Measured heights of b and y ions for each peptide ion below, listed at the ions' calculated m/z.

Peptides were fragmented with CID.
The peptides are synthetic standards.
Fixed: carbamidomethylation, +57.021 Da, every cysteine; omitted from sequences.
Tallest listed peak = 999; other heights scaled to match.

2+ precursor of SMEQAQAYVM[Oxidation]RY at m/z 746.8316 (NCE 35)
mass_to_charge 584.286 | height 999 | id y4
mass_to_charge 818.387 | height 989 | id y6
mass_to_charge 656.295 | height 789 | id b11^2+
mass_to_charge 946.445 | height 729 | id y7
mass_to_charge 485.218 | height 679 | id y3
mass_to_charge 1017.482 | height 470 | id y8
mass_to_charge 637.795 | height 370 | id y10^2+
mass_to_charge 547.218 | height 360 | id b5
mass_to_charge 909.377 | height 360 | id b8
mass_to_charge 1008.445 | height 290 | id b9
mass_to_charge 675.277 | height 260 | id b6
mass_to_charge 338.182 | height 250 | id y2
mass_to_charge 1155.481 | height 170 | id b10
mass_to_charge 1145.541 | height 150 | id y9
mass_to_charge 476.181 | height 120 | id b4
mass_to_charge 573.274 | height 110 | id y9^2+
mass_to_charge 348.122 | height 90 | id b3
mass_to_charge 1274.583 | height 70 | id y10
mass_to_charge 747.349 | height 40 | id y5
mass_to_charge 219.080 | height 20 | id b2
mass_to_charge 473.726 | height 20 | id y7^2+
mass_to_charge 509.245 | height 20 | id y8^2+
mass_to_charge 703.316 | height 20 | id y11^2+

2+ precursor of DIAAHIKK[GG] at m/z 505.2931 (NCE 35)
mass_to_charge 391.238 | height 999 | id y6^2+
mass_to_charge 447.780 | height 699 | id y7^2+
mass_to_charge 639.394 | height 529 | id y4
mass_to_charge 261.156 | height 380 | id y1
mass_to_charge 781.468 | height 350 | id y6
mass_to_charge 710.431 | height 280 | id y5
mass_to_charge 389.251 | height 270 | id y2
mass_to_charge 300.155 | height 260 | id b3
mass_to_charge 621.336 | height 230 | id b6
mass_to_charge 229.118 | height 210 | id b2
mass_to_charge 320.200 | height 170 | id y4^2+
mass_to_charge 355.719 | height 170 | id y5^2+
mass_to_charge 749.430 | height 160 | id b7
mass_to_charge 371.193 | height 100 | id b4
mass_to_charge 508.251 | height 20 | id b5
mass_to_charge 375.219 | height 10 | id b7^2+

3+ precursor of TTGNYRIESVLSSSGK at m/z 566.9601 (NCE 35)
mass_to_charge 748.889 | height 999 | id y14^2+
mass_to_charge 465.230 | height 147 | id y5
mass_to_charge 578.314 | height 147 | id y6
mass_to_charge 720.378 | height 118 | id y13^2+
mass_to_charge 799.413 | height 118 | id y15^2+
mass_to_charge 764.415 | height 103 | id y8
mass_to_charge 663.357 | height 73 | id y12^2+
mass_to_charge 203.103 | height 59 | id b2
mass_to_charge 468.233 | height 59 | id b8^2+
mass_to_charge 378.198 | height 29 | id y4
mass_to_charge 503.774 | height 29 | id y10^2+
mass_to_charge 511.749 | height 29 | id b9^2+
mass_to_charge 581.825 | height 29 | id y11^2+
mass_to_charge 617.825 | height 29 | id b11^2+
mass_to_charge 661.341 | height 29 | id b12^2+
mass_to_charge 677.383 | height 29 | id y7
mass_to_charge 893.457 | height 15 | id y9

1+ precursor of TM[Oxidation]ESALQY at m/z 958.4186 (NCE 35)
mass_to_charge 777.345 | height 999 | id b7
mass_to_charge 649.286 | height 769 | id b6
mass_to_charge 536.202 | height 230 | id b5
mass_to_charge 710.336 | height 120 | id y6
mass_to_charge 378.133 | height 110 | id b3
mass_to_charge 465.165 | height 80 | id b4
mass_to_charge 581.293 | height 40 | id y5
mass_to_charge 310.140 | height 30 | id y2
mass_to_charge 423.224 | height 30 | id y3
mass_to_charge 494.261 | height 20 | id y4

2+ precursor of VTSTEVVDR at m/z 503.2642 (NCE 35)
mass_to_charge 805.405 | height 999 | id y7
mass_to_charge 403.206 | height 869 | id y7^2+
mass_to_charge 201.123 | height 500 | id b2
mass_to_charge 488.283 | height 320 | id y4
mass_to_charge 389.214 | height 230 | id y3
mass_to_charge 617.325 | height 190 | id y5
mass_to_charge 175.119 | height 150 | id y1
mass_to_charge 718.373 | height 100 | id y6
mass_to_charge 831.409 | height 100 | id b8
mass_to_charge 290.146 | height 90 | id y2
mass_to_charge 518.246 | height 80 | id b5
mass_to_charge 453.730 | height 60 | id y8^2+
mass_to_charge 906.453 | height 60 | id y8
mass_to_charge 288.155 | height 40 | id b3
mass_to_charge 716.383 | height 30 | id b7
mass_to_charge 359.690 | height 20 | id y6^2+

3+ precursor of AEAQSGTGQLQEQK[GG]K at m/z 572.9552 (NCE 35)
mass_to_charge 758.889 | height 999 | id y13^2+
mass_to_charge 659.341 | height 330 | id y11^2+
mass_to_charge 723.371 | height 160 | id y12^2+
mass_to_charge 615.826 | height 150 | id y10^2+
mass_to_charge 201.087 | height 70 | id b2
mass_to_charge 272.124 | height 30 | id b3
mass_to_charge 536.791 | height 30 | id y8^2+
mass_to_charge 400.183 | height 20 | id b4
mass_to_charge 487.215 | height 20 | id b5
mass_to_charge 587.315 | height 20 | id y9^2+
mass_to_charge 646.352 | height 20 | id y4
mass_to_charge 774.410 | height 20 | id y5
mass_to_charge 444.251 | height 10 | id y6^2+
mass_to_charge 517.309 | height 10 | id y3
mass_to_charge 823.411 | height 10 | id y14^2+

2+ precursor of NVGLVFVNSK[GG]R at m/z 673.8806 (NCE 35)
mass_to_charge 864.469 | height 999 | id y6
mass_to_charge 963.537 | height 559 | id y7
mass_to_charge 618.332 | height 509 | id y4
mass_to_charge 567.325 | height 440 | id y9^2+
mass_to_charge 717.400 | height 370 | id y5
mass_to_charge 616.859 | height 360 | id y10^2+
mass_to_charge 384.224 | height 270 | id b4
mass_to_charge 271.140 | height 200 | id b3
mass_to_charge 483.293 | height 190 | id b5
mass_to_charge 1133.643 | height 180 | id y9
mass_to_charge 504.289 | height 150 | id y3
mass_to_charge 214.119 | height 110 | id b2
mass_to_charge 630.361 | height 110 | id b6
mass_to_charge 729.429 | height 110 | id b7
mass_to_charge 1076.621 | height 100 | id y8
mass_to_charge 417.257 | height 70 | id y2
mass_to_charge 843.472 | height 40 | id b8
mass_to_charge 482.272 | height 30 | id y7^2+
mass_to_charge 1172.642 | height 30 | id b10
mass_to_charge 538.814 | height 20 | id y8^2+
mass_to_charge 930.504 | height 20 | id b9
mass_to_charge 432.738 | height 10 | id y6^2+

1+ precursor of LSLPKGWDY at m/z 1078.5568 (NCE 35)
mass_to_charge 765.357 | height 999 | id y6
mass_to_charge 897.483 | height 490 | id b8
mass_to_charge 782.456 | height 250 | id b7
mass_to_charge 878.441 | height 180 | id y7
mass_to_charge 596.377 | height 50 | id b6
mass_to_charge 668.304 | height 50 | id y5
mass_to_charge 539.355 | height 30 | id b5
mass_to_charge 965.473 | height 20 | id y8

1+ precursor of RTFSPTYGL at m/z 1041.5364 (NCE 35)
mass_to_charge 910.442 | height 999 | id b8
mass_to_charge 550.287 | height 519 | id y5
mass_to_charge 853.420 | height 370 | id b7
mass_to_charge 492.257 | height 290 | id b4
mass_to_charge 690.357 | height 230 | id b6
mass_to_charge 637.319 | height 200 | id y6
mass_to_charge 405.224 | height 160 | id b3
mass_to_charge 784.388 | height 90 | id y7
mass_to_charge 885.435 | height 90 | id y8
mass_to_charge 352.187 | height 70 | id y3
mass_to_charge 589.309 | height 40 | id b5
mass_to_charge 453.234 | height 20 | id y4

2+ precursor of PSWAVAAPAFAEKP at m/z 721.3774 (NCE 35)
mass_to_charge 683.351 | height 999 | id b7
mass_to_charge 901.478 | height 965 | id y9
mass_to_charge 759.404 | height 711 | id y7
mass_to_charge 541.277 | height 660 | id b5
mass_to_charge 591.314 | height 660 | id y5
mass_to_charge 663.846 | height 576 | id b13^2+
mass_to_charge 1198.589 | height 576 | id b12
mass_to_charge 830.441 | height 525 | id y8
mass_to_charge 442.208 | height 457 | id b4
mass_to_charge 612.314 | height 457 | id b6
mass_to_charge 1000.546 | height 406 | id y10
mass_to_charge 851.441 | height 356 | id b9
mass_to_charge 662.351 | height 271 | id y6
mass_to_charge 672.851 | height 237 | id y13^2+
mass_to_charge 244.166 | height 203 | id y2
mass_to_charge 444.245 | height 169 | id y4
mass_to_charge 780.404 | height 169 | id b8
mass_to_charge 1326.684 | height 169 | id b13
mass_to_charge 536.295 | height 152 | id y11^2+
mass_to_charge 629.335 | height 152 | id y12^2+
mass_to_charge 1071.583 | height 152 | id y11
mass_to_charge 371.171 | height 135 | id b3
mass_to_charge 373.208 | height 102 | id y3
mass_to_charge 998.509 | height 102 | id b10
mass_to_charge 1069.547 | height 85 | id b11
mass_to_charge 1257.663 | height 85 | id y12
mass_to_charge 451.243 | height 51 | id y9^2+
mass_to_charge 380.205 | height 17 | id y7^2+